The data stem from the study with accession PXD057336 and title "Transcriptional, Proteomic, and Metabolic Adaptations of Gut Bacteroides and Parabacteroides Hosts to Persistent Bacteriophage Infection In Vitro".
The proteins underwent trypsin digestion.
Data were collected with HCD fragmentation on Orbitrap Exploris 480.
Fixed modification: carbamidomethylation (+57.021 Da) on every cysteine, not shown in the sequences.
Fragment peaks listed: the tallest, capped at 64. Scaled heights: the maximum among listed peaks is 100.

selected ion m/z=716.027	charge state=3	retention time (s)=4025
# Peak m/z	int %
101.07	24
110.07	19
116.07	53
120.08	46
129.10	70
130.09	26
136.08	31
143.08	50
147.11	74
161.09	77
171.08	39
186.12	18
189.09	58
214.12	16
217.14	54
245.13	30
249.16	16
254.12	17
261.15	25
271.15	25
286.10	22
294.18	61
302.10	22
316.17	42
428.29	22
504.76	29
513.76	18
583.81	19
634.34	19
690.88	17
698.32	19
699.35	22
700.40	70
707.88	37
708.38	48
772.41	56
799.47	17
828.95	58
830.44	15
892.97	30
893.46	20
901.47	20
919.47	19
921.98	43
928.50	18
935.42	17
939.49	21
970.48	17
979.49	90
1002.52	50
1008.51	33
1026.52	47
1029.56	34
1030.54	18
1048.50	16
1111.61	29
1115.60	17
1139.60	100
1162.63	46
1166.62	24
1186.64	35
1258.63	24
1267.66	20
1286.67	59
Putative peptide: STN[+0.9840]GEIYLTHTEVPTQLGGK, very high
Elemental formula: C93H148N24O34; Share of listed intensity explained: 46%; Bond coverage: 14 of 19; Observed mass: 2145.059 Da; Residues the ladder does not order: S1-T2, P14-L17
Peak labels:
mz,ion
147.11,y1
261.15,y3
700.40,y7
799.47,y8
928.50,y9
1029.56,y10
1166.62,y11
583.81,y11^2
1267.66,y12
634.34,y12^2
690.88,y13^2
772.41,y14^2
828.95,y15^2
893.46,y16^2
921.98,y17^2
979.49,y18^2
189.09,b2
129.10,y1-18
130.09,y1-17
186.12,y2-18
970.48,y18-18^2
171.08,b2-18
286.10,b3-18
161.09,a2
302.10,internal N[+0.9840]GE
101.07,Q immonium
110.07,H immonium
136.08,Y immonium